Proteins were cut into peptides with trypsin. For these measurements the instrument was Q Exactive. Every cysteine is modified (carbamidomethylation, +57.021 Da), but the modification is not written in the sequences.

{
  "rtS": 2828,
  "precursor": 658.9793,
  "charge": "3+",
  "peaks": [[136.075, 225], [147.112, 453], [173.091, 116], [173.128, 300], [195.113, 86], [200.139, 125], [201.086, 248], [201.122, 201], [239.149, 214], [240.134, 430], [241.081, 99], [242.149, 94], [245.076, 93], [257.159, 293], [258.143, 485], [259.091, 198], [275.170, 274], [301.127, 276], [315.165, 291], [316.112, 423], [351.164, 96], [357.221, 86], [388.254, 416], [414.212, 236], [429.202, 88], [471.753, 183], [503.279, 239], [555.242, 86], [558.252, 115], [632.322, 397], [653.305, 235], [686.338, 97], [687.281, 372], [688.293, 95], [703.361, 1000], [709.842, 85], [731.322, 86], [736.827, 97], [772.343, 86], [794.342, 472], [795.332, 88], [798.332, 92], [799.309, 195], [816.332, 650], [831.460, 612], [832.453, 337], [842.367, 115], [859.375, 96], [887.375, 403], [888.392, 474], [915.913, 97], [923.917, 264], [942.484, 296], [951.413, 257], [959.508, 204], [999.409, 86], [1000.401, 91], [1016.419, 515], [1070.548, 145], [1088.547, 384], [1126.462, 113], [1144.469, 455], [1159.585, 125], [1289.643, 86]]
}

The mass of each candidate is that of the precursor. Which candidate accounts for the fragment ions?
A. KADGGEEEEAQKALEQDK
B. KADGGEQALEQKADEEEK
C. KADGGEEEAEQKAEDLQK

It is C, KADGGEEEAEQKAEDLQK. Matching b and y ions: 16 for A, 8 for B and 23 for C.

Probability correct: 99%
Peak assignments:
* 147.112 = y1
* 173.091 = internal EA-CO
* 200.139 = b2
* 201.086 = internal EA
* 241.081 = internal EE-H2O
* 242.149 = internal LQ
* 245.076 = internal ED
* 257.159 = y2-H2O
* 258.143 = y2-NH3
* 259.091 = internal EE
* 275.170 = y2
* 315.165 = b3
* 316.112 = internal GEE
* 388.254 = y3
* 429.202 = b5
* 471.753 = y8-NH3 2+
* 503.279 = y4
* 558.252 = b6
* 632.322 = y5
* 653.305 = precursor-NH3 3+
* 686.338 = y6-NH3
* 687.281 = b7
* 703.361 = y6
* 736.827 = b14 2+
* 794.342 = b15 2+
* 798.332 = b8-H2O
* 799.309 = b8-NH3
* 816.332 = b8
* 831.460 = y7
* 842.367 = b16-NH3 2+
* 859.375 = a9
* 887.375 = b9
* 888.392 = y16 2+
* 923.917 = y17 2+
* 942.484 = y8-NH3
* 959.508 = y8
* 999.409 = b10-NH3
* 1016.419 = b10
* 1070.548 = y9-H2O
* 1088.547 = y9
* 1126.462 = b11-H2O
* 1144.469 = b11
* 1159.585 = y10